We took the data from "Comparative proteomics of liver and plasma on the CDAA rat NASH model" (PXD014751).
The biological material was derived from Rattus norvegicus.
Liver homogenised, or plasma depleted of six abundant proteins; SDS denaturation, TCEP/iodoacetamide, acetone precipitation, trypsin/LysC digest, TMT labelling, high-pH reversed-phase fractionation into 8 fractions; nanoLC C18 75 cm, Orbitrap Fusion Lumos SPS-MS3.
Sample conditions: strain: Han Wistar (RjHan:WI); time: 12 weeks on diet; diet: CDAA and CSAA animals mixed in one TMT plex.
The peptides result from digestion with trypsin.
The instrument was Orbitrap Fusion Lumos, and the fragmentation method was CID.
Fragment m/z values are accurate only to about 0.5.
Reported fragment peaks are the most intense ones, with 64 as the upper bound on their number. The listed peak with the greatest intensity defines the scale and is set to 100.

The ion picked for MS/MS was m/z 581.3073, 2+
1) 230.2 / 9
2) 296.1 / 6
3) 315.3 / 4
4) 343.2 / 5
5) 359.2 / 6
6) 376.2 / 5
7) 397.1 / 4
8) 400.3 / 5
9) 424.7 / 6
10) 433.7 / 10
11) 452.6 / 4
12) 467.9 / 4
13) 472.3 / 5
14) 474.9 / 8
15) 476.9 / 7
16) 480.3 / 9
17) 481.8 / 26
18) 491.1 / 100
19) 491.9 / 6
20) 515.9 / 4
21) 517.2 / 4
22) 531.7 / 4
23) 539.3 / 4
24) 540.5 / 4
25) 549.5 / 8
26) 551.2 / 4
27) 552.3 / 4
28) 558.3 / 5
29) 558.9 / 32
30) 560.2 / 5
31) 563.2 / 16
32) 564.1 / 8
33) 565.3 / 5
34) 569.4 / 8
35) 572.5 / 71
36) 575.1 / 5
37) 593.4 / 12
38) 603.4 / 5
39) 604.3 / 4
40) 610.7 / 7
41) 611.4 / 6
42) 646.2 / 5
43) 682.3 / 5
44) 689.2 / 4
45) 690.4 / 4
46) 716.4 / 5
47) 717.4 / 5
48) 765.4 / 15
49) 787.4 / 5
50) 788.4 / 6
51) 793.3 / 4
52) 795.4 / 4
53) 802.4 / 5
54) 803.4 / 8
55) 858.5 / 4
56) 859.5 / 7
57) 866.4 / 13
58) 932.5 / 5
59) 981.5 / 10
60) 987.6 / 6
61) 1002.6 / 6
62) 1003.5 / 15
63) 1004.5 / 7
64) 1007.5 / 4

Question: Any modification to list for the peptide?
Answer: Yes, the peptide has a TMT 6/10/11-plex tag on the N-terminus.

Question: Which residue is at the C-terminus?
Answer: Y = tyrosine.

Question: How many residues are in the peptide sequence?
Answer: 8 residues long.

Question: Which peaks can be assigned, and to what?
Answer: y2 +NY = 296.1 | y3 +T = 397.1 | y5 +GD = 569.4 | y6 +L = 682.3 | y7 +L = 795.4 | b2 +(tmt)-HL = 480.3 | b3 +L = 593.4 | b5 +GD = 765.4 | b6 +T = 866.4 | b6(2+) = 433.7 | b7(2+) +N = 491.1 | y5-H2O = 551.2 | precursor-H2O(2+) = 572.5

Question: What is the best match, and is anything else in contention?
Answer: (tmt)-HLLGDTNY
Estimated confidence: high
Not ruled out: none

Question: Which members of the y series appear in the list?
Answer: y2, y3, y5, y6 and y7.

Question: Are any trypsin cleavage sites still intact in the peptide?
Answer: It has none.

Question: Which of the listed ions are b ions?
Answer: b2, b3, b5, b6 and b7.